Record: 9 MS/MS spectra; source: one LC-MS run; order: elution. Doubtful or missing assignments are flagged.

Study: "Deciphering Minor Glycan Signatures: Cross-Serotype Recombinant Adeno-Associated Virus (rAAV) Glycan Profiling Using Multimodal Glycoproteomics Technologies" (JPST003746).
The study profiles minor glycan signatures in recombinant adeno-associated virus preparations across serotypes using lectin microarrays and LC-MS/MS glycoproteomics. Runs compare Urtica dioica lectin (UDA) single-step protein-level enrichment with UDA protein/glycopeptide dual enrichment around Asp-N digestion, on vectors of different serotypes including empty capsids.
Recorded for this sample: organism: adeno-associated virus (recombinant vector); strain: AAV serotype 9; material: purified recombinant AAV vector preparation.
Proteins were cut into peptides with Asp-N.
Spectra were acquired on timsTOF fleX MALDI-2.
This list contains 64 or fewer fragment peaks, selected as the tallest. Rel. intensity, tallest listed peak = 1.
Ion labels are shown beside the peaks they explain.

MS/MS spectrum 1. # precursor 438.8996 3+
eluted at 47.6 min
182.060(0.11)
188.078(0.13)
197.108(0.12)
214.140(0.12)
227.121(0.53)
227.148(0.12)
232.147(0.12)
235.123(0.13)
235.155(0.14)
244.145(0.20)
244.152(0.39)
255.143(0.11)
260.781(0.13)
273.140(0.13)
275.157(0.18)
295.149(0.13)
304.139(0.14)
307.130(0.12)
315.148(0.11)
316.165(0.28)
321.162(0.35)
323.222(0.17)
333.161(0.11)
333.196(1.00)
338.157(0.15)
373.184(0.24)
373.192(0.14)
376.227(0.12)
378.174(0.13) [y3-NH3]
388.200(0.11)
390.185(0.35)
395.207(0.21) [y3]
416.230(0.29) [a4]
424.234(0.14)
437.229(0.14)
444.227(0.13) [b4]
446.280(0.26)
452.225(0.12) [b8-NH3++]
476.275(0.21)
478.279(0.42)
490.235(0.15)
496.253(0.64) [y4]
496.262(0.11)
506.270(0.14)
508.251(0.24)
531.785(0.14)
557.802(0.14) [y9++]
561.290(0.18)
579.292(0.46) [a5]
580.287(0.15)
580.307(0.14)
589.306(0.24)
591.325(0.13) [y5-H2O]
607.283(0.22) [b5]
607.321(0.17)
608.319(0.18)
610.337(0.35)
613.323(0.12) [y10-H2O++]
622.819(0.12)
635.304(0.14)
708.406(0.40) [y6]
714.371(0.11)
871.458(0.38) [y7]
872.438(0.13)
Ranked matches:
1. AESRYVLTGRY, 99%
Mass error: +3.2 ppm
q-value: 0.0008
Stretches of unproven order: A1-E2, S3-R4, V6-L7, G9-Y11

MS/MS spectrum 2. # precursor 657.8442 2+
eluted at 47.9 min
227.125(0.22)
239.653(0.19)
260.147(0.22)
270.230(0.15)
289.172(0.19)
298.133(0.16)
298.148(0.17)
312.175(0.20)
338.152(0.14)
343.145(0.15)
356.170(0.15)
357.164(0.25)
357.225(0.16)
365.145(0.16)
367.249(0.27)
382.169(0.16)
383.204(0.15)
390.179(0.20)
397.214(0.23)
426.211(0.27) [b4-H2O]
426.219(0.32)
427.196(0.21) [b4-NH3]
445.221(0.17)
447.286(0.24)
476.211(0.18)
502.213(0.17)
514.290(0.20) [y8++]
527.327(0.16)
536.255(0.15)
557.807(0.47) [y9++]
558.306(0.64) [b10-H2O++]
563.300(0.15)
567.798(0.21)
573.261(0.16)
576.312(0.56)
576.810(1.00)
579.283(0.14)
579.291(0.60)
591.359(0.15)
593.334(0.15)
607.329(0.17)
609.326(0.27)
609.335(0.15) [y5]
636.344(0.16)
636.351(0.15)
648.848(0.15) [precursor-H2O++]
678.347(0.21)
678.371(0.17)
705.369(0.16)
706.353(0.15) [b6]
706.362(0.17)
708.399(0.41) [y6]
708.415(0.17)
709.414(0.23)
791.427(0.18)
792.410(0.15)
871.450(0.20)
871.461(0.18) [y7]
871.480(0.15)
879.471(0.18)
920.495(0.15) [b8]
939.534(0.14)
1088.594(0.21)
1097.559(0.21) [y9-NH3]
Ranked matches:
1. AESRYVLTGRY, 99%
Mass error: +0.8 ppm
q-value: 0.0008
Stretches of unproven order: A1-E2, L7-T8, G9-Y11

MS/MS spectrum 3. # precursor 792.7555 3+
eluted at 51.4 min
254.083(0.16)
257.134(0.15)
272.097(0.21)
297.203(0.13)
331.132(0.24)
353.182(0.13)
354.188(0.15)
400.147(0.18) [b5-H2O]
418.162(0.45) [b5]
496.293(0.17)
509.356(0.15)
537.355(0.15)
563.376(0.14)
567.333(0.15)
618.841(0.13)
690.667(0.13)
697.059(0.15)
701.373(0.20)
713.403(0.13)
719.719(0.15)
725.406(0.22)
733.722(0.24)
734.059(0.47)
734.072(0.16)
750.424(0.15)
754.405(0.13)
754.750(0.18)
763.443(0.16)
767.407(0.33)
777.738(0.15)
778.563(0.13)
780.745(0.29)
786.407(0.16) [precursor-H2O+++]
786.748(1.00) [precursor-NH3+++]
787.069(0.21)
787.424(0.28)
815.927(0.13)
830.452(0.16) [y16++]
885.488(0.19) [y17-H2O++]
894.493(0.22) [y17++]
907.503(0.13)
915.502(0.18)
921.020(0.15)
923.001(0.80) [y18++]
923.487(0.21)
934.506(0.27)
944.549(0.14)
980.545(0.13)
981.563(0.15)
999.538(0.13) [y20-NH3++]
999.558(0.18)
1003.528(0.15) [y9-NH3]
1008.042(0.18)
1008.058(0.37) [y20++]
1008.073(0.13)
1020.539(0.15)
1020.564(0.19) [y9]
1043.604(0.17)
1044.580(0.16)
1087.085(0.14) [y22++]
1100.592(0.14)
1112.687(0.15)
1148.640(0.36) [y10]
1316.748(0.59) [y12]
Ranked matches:
1. DSSAGIGKSGAQPAKKRLNFGQTG via the M+1 peak, 90%
Stretches of unproven order: D1-S2, S3-A4, S9-Q12, P13-A14, K16-G24

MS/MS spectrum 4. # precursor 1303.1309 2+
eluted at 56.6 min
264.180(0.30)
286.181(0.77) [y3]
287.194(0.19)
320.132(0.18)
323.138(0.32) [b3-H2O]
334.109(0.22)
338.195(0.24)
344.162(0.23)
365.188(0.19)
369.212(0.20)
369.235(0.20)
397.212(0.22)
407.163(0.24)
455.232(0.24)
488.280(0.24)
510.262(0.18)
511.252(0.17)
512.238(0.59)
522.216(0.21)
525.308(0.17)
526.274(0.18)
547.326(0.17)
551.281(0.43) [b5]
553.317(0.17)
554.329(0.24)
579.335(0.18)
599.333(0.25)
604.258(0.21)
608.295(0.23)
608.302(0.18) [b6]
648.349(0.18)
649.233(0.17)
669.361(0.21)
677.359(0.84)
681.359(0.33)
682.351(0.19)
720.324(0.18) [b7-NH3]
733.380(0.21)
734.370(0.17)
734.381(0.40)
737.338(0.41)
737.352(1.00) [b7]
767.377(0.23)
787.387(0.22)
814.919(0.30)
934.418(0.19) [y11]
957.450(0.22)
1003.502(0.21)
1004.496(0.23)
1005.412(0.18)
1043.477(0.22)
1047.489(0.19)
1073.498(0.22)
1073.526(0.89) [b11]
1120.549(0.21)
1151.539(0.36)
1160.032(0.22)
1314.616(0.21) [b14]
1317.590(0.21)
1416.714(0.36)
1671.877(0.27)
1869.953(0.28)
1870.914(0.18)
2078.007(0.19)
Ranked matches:
1. DPQPIGEPPAAPSGVGSLTM[+15.9949]ASGGGAPVA via the M+1 peak, 85%
Stretches of unproven order: D1-I5, P8-A11, P12-G14, V15-L18, T19-A26, P27-A29

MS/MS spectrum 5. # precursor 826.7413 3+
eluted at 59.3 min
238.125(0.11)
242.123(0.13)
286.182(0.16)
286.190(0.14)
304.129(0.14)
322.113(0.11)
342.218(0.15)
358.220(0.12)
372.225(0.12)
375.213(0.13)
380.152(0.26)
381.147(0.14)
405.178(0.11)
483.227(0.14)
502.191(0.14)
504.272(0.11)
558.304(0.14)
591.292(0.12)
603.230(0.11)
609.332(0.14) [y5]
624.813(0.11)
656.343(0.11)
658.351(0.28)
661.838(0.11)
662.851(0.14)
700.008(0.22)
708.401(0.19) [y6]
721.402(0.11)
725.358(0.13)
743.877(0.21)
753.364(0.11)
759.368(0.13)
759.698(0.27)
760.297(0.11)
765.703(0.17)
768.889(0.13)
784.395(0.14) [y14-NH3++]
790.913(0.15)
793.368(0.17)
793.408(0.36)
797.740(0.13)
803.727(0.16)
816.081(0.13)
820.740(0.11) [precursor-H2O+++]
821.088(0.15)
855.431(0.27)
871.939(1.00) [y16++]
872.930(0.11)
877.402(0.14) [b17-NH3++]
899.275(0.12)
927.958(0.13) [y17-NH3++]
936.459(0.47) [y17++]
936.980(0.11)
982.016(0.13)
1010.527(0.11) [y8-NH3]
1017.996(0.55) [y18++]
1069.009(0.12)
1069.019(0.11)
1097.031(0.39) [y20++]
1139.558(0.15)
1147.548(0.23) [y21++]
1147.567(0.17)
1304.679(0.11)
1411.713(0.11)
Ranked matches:
1. ALTGTYESAVGNAESRYVLTGRY, 90%
Mass error: -6.7 ppm
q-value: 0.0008
Stretches of unproven order: A1-L2, G4-T5, S8-Y17, L19-Y23

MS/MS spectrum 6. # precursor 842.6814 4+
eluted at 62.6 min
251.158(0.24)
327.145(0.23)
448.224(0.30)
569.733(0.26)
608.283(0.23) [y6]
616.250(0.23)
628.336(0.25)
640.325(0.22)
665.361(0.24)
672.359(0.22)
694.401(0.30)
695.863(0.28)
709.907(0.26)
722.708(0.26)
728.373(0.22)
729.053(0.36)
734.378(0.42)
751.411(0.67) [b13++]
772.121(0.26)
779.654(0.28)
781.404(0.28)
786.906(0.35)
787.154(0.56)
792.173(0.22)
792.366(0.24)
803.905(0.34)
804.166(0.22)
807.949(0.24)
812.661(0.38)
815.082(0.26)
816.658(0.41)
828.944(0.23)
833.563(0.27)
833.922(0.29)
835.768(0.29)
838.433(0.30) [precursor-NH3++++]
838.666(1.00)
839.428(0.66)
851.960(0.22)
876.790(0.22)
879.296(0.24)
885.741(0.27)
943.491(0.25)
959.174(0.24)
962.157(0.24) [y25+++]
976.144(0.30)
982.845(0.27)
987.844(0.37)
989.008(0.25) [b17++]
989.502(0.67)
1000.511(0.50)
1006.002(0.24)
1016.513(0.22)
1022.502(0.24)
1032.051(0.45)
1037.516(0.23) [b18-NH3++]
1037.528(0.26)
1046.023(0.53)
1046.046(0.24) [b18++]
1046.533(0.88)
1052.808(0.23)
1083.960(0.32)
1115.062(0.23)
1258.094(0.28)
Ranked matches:
1. DRVITTSTRTWALPTYNNHLYKQISNSTS, 60%

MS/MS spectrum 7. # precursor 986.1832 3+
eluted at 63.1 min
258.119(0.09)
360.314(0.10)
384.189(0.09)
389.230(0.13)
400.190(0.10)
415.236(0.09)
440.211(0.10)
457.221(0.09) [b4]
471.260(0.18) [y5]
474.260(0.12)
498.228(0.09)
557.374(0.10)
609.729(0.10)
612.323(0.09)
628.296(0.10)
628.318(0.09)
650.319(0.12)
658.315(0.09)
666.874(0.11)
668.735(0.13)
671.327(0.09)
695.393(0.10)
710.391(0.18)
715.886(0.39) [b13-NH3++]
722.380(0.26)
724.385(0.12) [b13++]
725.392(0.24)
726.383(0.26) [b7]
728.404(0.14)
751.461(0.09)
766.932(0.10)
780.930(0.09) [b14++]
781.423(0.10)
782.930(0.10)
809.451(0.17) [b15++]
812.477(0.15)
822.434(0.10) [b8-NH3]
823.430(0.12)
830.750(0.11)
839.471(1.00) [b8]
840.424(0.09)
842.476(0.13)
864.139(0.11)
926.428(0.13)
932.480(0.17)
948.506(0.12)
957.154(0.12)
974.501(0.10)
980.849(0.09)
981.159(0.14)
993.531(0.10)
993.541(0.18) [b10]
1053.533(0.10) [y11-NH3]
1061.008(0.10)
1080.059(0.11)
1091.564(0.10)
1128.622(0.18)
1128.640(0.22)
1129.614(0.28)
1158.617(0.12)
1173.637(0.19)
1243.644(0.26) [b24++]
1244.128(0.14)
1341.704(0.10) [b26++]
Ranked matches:
1. DNARGLVLPGYKYLGPGN[+0.9840]GLDKGEPVNAA, 60%
2. DNARGLVLPGYKYLGPGNGLDKGEPVNAA via the M+1 peak, 30%
The 1 Da shift has two readings: isotope or deamidation.

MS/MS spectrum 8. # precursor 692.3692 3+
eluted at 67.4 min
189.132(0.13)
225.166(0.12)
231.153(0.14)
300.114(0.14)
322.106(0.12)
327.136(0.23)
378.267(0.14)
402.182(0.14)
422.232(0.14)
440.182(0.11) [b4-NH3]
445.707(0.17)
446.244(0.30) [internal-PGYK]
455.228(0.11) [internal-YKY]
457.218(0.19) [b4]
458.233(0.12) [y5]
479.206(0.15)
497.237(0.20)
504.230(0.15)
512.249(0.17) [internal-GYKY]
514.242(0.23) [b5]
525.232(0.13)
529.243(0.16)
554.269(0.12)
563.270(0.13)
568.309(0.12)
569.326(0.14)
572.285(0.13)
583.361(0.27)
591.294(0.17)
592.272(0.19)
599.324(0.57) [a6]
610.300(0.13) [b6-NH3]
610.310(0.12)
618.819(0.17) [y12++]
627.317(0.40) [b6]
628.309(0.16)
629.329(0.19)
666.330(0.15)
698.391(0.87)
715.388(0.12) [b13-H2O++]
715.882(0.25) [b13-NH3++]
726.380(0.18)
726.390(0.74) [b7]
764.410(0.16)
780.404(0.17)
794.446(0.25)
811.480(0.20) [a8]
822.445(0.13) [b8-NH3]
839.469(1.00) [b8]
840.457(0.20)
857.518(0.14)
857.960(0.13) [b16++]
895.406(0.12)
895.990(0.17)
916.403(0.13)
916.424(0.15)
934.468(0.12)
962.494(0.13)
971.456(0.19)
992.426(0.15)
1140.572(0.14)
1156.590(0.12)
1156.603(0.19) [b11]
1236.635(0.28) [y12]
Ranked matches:
1. DNARGLVLPGYKYLGPGN[+0.9840]GL, 85%
Mass error: +0.5 ppm
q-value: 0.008
Stretches of unproven order: D1-R4, P9-Y11, K12-G15, G17-L20

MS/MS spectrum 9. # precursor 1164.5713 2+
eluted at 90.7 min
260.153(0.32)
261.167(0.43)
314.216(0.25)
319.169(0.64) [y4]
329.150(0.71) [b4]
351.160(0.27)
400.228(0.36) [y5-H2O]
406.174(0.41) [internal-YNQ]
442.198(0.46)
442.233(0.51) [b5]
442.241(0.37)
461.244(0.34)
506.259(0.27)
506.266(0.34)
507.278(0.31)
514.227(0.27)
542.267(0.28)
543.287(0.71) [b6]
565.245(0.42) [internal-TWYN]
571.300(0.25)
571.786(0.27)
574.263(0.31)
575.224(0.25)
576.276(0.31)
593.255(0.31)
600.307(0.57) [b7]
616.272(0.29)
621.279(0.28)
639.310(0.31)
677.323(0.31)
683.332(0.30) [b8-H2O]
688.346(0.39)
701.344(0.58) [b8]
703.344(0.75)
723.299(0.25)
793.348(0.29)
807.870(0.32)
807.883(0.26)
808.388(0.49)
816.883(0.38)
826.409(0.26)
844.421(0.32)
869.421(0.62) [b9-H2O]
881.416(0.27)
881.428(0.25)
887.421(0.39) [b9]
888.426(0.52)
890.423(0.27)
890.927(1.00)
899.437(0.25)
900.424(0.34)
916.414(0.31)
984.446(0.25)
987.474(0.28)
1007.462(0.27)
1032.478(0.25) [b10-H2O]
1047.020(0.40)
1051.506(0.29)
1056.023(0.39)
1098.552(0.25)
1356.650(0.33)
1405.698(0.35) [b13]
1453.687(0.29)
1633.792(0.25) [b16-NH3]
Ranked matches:
1. AEAGITGTWYNQLGSTFIVTAGA, 90%
Mass error: -6.6 ppm
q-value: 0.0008
Stretches of unproven order: A1-G4, Y10-L13, G14-V19, T20-A23